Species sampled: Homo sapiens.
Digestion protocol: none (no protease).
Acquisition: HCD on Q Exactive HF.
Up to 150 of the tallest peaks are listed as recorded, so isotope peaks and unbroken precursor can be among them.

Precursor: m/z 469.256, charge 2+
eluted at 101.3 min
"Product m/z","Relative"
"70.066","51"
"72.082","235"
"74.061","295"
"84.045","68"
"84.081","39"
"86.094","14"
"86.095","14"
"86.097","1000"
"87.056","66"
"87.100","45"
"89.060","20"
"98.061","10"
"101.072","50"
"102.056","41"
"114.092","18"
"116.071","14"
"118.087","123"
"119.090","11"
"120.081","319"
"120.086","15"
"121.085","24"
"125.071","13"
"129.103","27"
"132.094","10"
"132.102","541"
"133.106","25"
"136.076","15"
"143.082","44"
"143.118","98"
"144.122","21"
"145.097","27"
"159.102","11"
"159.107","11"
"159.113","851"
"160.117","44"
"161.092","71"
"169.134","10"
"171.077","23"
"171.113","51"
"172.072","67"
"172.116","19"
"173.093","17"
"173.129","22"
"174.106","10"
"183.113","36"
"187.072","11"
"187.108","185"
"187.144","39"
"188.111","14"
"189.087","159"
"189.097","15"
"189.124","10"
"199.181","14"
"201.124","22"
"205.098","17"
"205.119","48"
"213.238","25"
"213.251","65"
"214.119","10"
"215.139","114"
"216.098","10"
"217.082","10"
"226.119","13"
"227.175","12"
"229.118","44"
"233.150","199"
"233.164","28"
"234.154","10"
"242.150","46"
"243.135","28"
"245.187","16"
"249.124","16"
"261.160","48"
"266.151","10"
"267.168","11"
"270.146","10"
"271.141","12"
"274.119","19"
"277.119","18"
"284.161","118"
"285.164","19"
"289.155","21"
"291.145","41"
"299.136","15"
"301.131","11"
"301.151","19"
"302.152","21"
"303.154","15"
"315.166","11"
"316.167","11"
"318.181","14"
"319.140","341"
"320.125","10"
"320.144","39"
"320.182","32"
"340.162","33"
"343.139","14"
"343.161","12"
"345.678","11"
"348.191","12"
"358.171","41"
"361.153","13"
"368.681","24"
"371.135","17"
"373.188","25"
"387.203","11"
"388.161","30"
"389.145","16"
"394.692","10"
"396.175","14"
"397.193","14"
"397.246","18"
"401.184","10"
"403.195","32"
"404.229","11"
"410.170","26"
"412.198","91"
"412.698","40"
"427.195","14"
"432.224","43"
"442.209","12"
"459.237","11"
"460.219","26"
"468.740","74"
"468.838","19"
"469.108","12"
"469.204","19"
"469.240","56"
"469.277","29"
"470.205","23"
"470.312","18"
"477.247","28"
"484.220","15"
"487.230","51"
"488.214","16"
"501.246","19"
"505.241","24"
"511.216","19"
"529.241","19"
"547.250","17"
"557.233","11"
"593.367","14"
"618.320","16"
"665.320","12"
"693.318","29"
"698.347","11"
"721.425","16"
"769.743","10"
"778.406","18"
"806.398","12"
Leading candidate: SVNGFISTL (0.99)
Theoretical neutral mass: 936.4916 Da; Matched intensity: 67%; Cleavages seen: 7 of 8; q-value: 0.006; Neutral mass: 936.497 Da
Explained peaks:
* 132.102 = y1
* 233.150 = y2
* 320.182 = y3
* 187.108 = b2
* 301.151 = b3
* 358.171 = b4
* 505.241 = b5
* 618.320 = b6
* 806.398 = b8
* 114.092 = y1-H2O
* 215.139 = y2-H2O
* 340.162 = b4-H2O
* 487.230 = b5-H2O
* 488.214 = b5-NH3
* 159.113 = a2
* 477.247 = a5
* 778.406 = a8
* 161.092 = int ST-CO
* 171.077 = int ST-H2O
* 172.072 = int NG
* 173.129 = int IS-CO
* 183.113 = int IS-H2O
* 189.087 = int ST
* 201.124 = int IS
* 205.098 = int GF
* 214.119 = int VN
* 233.164 = int FI-CO
* 261.160 = int FI
* 271.141 = int VNG
* 318.181 = int GFI
* 319.140 = int NGF
* 348.191 = int FIS
* 432.224 = int NGFI
* 72.082 = immonium V
* 74.061 = immonium T
* 86.097 = immonium L/I
* 87.056 = immonium N
* 120.081 = immonium F
* 87.100 = immonium L/I isotope
* 121.085 = immonium F isotope
* 133.106 = y1 isotope
* 160.117 = a2 isotope
* 188.111 = b2 isotope
* 234.154 = y2 isotope
* 320.144 = int NGF isotope